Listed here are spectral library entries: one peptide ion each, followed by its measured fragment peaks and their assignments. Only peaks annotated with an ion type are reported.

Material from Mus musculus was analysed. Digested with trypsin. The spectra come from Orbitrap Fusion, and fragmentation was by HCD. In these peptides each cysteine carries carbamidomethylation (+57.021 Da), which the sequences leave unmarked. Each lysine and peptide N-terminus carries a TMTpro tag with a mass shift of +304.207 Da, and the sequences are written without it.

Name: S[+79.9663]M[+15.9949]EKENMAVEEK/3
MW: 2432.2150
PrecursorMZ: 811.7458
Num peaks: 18
305.215 44 whole tag
451.320 55 y1
580.364 43 y2
606.333 11 b5-H3PO4^2
663.355 11 b6-H3PO4^2
691.395 13 y3-H2O
709.406 66 y3
728.875 16 b7-H3PO4^2
779.088 100 precursor-H3PO4^3
790.413 40 precursor-CH4SO^3
808.475 47 y4
843.473 9 y9^2
843.974 11 y9^2 isotope
879.514 37 y5
1010.549 17 y6
1107.568 14 y7-NH3
1124.593 18 y7
1253.636 11 y8
ID confidence: 0.99